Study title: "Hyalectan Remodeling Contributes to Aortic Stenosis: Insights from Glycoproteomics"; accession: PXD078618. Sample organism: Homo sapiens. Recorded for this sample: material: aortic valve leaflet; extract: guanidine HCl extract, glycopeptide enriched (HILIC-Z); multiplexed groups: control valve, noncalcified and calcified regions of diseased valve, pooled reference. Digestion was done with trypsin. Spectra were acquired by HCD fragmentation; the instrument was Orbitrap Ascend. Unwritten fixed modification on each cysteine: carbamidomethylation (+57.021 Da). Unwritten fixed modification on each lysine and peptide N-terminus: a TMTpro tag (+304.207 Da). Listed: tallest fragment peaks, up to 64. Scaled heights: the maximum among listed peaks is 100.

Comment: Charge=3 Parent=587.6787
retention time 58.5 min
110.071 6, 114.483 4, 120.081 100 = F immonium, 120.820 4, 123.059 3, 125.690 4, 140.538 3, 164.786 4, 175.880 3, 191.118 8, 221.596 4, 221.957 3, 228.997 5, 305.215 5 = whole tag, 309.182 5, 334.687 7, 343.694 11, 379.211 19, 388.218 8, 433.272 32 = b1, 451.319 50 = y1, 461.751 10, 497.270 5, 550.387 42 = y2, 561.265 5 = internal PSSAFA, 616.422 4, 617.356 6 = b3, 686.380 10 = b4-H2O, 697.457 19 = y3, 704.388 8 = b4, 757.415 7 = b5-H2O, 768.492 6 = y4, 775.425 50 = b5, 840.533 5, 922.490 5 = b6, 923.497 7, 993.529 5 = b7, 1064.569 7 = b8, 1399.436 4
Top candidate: QPSSAFAAFVK
Chance of being right: 99%
Next best: none
Chemical formula: C70[13C]14H131N15[15N]4O21
Error: +1.4 ppm
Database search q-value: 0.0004
Protein: Complement C3 (C3, P01024)
Position in protein: 1061-1071
Taxon: Homo sapiens
Order taken from the database: P2-S3